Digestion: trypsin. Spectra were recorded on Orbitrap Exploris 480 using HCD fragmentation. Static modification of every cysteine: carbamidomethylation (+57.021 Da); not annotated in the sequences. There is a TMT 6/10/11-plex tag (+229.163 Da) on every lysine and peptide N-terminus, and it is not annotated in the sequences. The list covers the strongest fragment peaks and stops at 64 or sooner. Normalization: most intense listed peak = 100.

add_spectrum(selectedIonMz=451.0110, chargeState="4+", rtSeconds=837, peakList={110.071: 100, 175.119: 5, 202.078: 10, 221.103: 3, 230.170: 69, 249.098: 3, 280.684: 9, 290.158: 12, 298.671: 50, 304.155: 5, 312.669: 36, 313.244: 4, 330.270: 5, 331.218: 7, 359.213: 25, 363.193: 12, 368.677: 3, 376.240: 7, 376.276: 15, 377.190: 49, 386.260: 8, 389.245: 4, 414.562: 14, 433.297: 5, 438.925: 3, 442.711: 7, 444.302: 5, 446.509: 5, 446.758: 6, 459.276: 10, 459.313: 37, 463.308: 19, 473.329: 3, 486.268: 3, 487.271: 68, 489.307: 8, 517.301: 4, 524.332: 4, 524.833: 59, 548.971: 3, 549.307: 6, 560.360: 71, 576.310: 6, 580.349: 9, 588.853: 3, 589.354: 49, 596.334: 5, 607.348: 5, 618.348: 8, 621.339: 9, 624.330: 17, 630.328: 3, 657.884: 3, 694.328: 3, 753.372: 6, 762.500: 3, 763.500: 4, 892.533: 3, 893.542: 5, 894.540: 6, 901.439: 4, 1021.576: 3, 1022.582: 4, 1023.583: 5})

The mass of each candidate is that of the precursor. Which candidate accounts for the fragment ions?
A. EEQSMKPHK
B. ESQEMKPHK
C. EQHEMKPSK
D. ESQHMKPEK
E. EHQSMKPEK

Select C (EQHEMKPSK). The counts of b and y ions that match are 3 for A, 3 for B, 18 for C, 2 for D and 5 for E.

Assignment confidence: almost certain
Marked peaks:
110.071,imm H
230.170,tag ion
280.684,y(3) 2+
304.155,b(3)-NH3 2+
312.669,b(3) 2+
331.218,a(1)
359.213,b(1)
368.677,b(4)-NH3 2+
376.276,y(1)
377.190,b(4) 2+
414.562,b(6) 3+
438.925,y(7) 3+
442.711,b(5) 2+
446.509,prec-H2O 4+
446.758,prec-NH3 4+
459.276,a(2)
459.313,y(4) 2+
463.308,y(2)
487.271,b(2)
489.307,int(MK)
524.833,y(5) 2+
560.360,y(3)
580.349,y(6)-H2O 2+
589.354,y(6) 2+
596.334,a(3)
618.348,int(EMK)
621.339,b(6) 2+
624.330,b(3)
657.884,y(7) 2+
753.372,b(4)